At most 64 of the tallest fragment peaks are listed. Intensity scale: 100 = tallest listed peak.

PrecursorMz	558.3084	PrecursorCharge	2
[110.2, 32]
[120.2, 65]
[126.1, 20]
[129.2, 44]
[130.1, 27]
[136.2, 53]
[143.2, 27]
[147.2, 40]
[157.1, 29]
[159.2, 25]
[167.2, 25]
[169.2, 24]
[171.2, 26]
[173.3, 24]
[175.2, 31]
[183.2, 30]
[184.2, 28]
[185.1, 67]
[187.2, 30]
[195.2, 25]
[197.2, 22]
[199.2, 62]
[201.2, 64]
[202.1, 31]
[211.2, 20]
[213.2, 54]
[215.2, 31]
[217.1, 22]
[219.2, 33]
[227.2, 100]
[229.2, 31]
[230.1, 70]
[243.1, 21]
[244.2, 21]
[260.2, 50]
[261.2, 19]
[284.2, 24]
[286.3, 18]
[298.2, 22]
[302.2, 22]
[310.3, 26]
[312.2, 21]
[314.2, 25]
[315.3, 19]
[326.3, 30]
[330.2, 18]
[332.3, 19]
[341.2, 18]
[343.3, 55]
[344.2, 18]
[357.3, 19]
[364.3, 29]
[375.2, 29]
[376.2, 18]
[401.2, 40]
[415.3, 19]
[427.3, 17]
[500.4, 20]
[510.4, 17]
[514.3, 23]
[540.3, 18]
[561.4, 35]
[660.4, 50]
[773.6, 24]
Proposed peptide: NDLIVWDLK
Certainty: 99%
Chemical formula: C52H82N12O15; Cleavages seen: 7 of 8; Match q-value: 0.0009; Source protein: mRNA guanylyltransferase (LOC414001, A0A7M7R773); Location: 690-698; Order not shown by the fragments: N1-D2
Peaks accounted for: y1-18 = 129.2, y1 = 147.2, imm. W = 159.2, b2 = 230.1, y2 = 260.2, b3 = 343.3, y3-18 = 357.3, y3 = 375.2, y4 = 561.4, y5 = 660.4, y6 = 773.6

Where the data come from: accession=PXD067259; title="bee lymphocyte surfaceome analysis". Derived from Apis mellifera. The study maps the cell surface proteome (surfaceome) of honey bee hemocytes to catalogue proteins that mediate immune cell interactions. Hemocytes were shaved with trypsin to release surface peptides, which were analysed by shotgun proteomics alongside transcriptomics. Recorded for this sample: material: hemocytes; extract: cell-surface tryptic shaving peptides. Proteolysis: trypsin. Spectra from Orbitrap Exploris 240, fragmentation method HCD. Expect fragment mass errors of up to 0.5 m/z.